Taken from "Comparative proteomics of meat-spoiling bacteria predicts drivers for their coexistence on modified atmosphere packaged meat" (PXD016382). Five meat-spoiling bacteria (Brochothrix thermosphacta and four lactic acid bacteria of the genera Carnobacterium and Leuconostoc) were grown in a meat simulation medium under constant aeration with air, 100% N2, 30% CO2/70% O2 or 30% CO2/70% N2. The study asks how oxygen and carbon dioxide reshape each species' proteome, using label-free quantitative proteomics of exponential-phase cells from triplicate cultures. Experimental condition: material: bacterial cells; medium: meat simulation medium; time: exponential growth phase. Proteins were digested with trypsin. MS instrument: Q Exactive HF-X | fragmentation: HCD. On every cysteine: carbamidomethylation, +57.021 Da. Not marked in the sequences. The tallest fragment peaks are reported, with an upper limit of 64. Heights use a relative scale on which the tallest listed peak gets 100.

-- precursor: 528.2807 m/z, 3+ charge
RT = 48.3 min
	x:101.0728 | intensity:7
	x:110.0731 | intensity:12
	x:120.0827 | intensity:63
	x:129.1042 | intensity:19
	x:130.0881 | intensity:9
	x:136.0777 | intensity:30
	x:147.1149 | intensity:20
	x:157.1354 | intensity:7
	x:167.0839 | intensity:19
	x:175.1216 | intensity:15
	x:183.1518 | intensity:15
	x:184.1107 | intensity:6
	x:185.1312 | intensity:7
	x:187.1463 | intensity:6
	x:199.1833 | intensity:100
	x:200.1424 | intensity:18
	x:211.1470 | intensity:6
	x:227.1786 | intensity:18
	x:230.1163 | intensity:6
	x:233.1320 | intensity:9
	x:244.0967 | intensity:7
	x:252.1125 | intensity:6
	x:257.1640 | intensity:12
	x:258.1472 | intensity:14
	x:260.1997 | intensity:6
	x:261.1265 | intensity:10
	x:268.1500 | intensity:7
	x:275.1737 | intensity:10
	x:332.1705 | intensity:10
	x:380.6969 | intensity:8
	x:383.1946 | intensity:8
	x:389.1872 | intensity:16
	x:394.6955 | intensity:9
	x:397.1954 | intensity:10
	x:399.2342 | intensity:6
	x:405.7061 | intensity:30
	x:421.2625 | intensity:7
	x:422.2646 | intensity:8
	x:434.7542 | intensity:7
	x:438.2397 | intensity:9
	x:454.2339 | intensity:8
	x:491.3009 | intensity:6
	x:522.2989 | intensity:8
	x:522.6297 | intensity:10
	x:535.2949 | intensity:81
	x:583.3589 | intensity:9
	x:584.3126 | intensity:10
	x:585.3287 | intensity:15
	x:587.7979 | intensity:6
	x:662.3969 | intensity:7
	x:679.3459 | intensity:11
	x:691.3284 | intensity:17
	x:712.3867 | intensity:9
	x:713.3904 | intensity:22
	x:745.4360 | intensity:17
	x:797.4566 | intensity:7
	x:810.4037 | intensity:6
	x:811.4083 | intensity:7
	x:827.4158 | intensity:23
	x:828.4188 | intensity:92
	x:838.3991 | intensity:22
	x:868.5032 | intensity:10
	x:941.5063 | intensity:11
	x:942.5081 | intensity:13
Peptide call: YIHNYFPIPYQK, near certain
PTMs: none; Calculated mass: 1581.7980 Da; Precursor error: +14.1 ppm; Observed mass: 1581.820 Da; Stretches of unproven order: Y1-Y5, P7-I8
Interpreted peaks:
535.29: y4+
120.08: imm(F)
136.08: imm(Y)
838.40: b6+
147.11: y1+
129.10: y1-H2O+
745.44: y6+
691.33: b5+
389.19: int(PYQ)
258.15: y2-NH3+
110.07: imm(H)
257.16: y2-H2O+
275.17: y2+
438.24: y3+
130.09: y1-NH3+
268.15: y4++
101.07: imm(Q)
810.40: a6+